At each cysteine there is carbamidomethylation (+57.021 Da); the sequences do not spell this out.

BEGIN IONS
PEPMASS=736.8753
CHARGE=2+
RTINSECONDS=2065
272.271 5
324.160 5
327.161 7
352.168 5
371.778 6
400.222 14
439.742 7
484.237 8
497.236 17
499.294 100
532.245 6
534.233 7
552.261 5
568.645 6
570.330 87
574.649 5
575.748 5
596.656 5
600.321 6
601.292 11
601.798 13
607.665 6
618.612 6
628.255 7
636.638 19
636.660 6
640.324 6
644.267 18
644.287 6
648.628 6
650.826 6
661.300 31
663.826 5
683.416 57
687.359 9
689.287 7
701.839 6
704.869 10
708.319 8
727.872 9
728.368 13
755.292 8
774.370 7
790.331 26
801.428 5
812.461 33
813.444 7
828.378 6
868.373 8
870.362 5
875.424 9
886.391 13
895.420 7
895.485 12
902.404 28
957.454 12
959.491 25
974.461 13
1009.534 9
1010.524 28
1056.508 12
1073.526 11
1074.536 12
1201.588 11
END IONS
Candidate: TGLQNM(+15.99)ELAPVQR (near certain)
PTMs: oxidation on M6; Elemental formula: C61H105N19O21S; Calculated monoisotopic mass: 1471.7453 Da; Precursor mass error: -6.3 ppm; Explained intensity: 61%; Bonds covered: 7 of 12; Species: Bos taurus; Observed mass: 1471.736 Da; Order not shown by the fragments: T1-L3, P10-R13
Interpreted peaks: 400.222: b4, 497.236: b5-NH3, 499.294: y4, 570.330: y5, 601.292: y10(2+), 601.798: y10(2+) iso1, 644.267: b6-NH3, 661.300: b6, 683.416: y6, 727.872: prec-H2O(2+), 728.368: prec-NH3(2+), 790.331: b7, 812.461: y7, 886.391: b8-NH3, 959.491: y8, 974.461: b9, 1009.534: y9-CH4SO, 1056.508: y9-NH3, 1073.526: y9, 1074.536: y9 iso1, 1201.588: y10

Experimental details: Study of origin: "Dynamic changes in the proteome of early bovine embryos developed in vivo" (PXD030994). The sample was prepared from Bos taurus. Embryo pools lysed, reduced, alkylated and Trypsin/LysC digested with PreOmics iST kit; one embryo-equivalent (~300 ng) on Aurora C18 nanoLC column, 120 min gradient, timsTOF Pro DDA-PASEF; spectral counting quantification. Sample details: strain: Holstein (donor dams); material: pooled embryos; setting: developed in vivo; time: blastocyst. The proteins underwent trypsin digestion. MS instrument: timsTOF Pro.